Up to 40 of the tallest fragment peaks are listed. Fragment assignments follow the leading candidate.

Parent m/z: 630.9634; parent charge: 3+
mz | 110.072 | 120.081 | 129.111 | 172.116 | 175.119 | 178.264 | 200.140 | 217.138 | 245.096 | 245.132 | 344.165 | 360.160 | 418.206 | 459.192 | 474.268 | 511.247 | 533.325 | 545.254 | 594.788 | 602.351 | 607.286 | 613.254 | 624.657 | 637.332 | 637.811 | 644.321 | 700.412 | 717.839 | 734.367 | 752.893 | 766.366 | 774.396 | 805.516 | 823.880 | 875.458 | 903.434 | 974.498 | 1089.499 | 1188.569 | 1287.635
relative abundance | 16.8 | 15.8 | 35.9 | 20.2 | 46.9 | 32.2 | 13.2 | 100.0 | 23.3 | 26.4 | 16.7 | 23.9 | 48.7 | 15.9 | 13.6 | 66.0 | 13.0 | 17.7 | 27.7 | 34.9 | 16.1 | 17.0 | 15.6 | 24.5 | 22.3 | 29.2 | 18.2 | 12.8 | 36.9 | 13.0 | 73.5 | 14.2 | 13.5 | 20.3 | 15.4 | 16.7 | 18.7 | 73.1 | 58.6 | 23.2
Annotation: 175.119 -> y1 | 474.268 -> y4 | 637.332 -> y5 | 774.396 -> y6 | 903.434 -> y7 | 1089.499 -> y9 | 545.254 -> y9^2 | 1188.569 -> y10 | 594.788 -> y10^2 | 1287.635 -> y11 | 644.321 -> y11^2 | 717.839 -> y12^2 | 766.366 -> y13^2 | 511.247 -> y13^3 | 823.880 -> y14^2 | 245.132 -> b2 | 360.160 -> b3 | 734.367 -> y13-64^2 | 217.138 -> a2 | 245.096 -> internal-PM(+15.99) | 344.165 -> internal-PM(+15.99)V | 459.192 -> internal-DPM(+15.99)V | 110.072 -> immonium H
Hits:
1. MLDPM(+15.99)VVGEEHYEVAR (prob. 0.99)
Modifications: oxidation on M5; Error: +1.7 ppm; Bond coverage: 11 of 15; Protein match: ATP synthase subunit beta (atpD, Q2K3H0); Location: 356-371; Protein's organism: Rhizobium etli; Order taken from the database: M1-L2, G8-E9, E13-A15

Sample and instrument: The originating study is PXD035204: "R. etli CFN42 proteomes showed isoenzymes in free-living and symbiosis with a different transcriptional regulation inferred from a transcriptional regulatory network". The sample was prepared from Rhizobium etli CFN 42. Sample conditions: strain: CFN42; material: free-living cells; setting: free-living culture; time: 6 h growth; medium: minimal medium with ammonium chloride and succinate. Protease for the digest: trypsin. Fragmentation was carried out by HCD, with LTQ as the instrument.